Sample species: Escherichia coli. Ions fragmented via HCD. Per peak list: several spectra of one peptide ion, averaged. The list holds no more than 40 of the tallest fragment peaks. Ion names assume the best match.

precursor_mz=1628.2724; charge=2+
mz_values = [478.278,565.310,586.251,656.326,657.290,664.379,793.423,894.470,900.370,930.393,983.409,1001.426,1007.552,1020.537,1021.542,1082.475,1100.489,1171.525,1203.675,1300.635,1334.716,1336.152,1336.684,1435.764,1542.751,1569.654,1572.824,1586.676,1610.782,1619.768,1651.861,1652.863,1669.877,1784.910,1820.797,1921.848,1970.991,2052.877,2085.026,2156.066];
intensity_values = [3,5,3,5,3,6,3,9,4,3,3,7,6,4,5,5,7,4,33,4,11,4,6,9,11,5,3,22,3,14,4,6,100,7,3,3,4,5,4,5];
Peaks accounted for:
  1669.88 y15
  1203.68 y11
  1586.68 b16
  1619.77 precursor-NH3++
  1334.72 y12
  894.47 y8
  1435.76 y13
  1784.91 y16
  1001.43 b11
  1100.49 b12
  1652.86 y15-NH3
  1007.55 y9
  664.38 y6
  565.31 y5
  2052.88 b20
  2156.07 y19
  1569.65 b16-NH3
  1082.48 b12-H2O
  1651.86 y15-H2O
  2085.03 y18
  1970.99 y17
  900.37 b10
  1171.53 b13
  586.25 b6
  657.29 b7
  983.41 b11-H2O
  793.42 y7
  1921.85 b19
  478.28 y4
  1820.80 b18
  1572.82 y14
Peptide call: GDGEQVAGGETVANWDPHTMPVITEVSGFVR
Confidence: 99%
Close rivals: none
Molecular formula: C141H215N39O48S
Calculated monoisotopic mass: 3254.5302 Da
Matched intensity: 87%
Source protein: DNA-directed RNA polymerase subunit beta' (rpoC, P0A8T7)
Position in protein: 1006-1036
Stretches of unproven order: G1-V6, G8-E10, P21-V22, G28-R31